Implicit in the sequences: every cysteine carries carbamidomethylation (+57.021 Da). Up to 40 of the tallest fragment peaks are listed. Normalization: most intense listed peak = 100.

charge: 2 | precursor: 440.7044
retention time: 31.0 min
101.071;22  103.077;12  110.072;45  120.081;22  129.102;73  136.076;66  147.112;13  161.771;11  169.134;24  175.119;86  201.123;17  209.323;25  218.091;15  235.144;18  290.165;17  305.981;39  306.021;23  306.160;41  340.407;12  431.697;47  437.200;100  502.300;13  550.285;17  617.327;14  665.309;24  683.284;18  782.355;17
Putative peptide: QSDIMMR - very strong
Theoretical neutral mass: 879.3943 Da; Error: -0.0 ppm; Cleavages seen: 5 of 6; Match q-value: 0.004; From protein: Pleckstrin homology domain-containing family A member 1 (PLEKHA1, Q9HB21); Neutral mass: 879.394 Da; Stretches of unproven order: Q1-S2
Annotated peaks: 175.119 = y1, 306.160 = y2, 437.200 = y3, 550.285 = y4, 665.309 = y5, 101.071 = a1, 431.697 = prec-H2O^2

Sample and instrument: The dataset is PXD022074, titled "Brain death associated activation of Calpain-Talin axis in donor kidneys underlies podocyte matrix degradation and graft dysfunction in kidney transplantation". Organism: Homo sapiens. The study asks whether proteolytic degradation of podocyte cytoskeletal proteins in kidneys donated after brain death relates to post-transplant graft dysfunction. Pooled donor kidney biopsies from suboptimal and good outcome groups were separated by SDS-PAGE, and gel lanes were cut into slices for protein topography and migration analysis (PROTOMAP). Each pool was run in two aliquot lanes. Experimental condition: run type: fraction series; material: kidney cortex biopsy, pooled; fraction: gel slice 14. Protease: trypsin. MS/MS acquired on Q Exactive HF.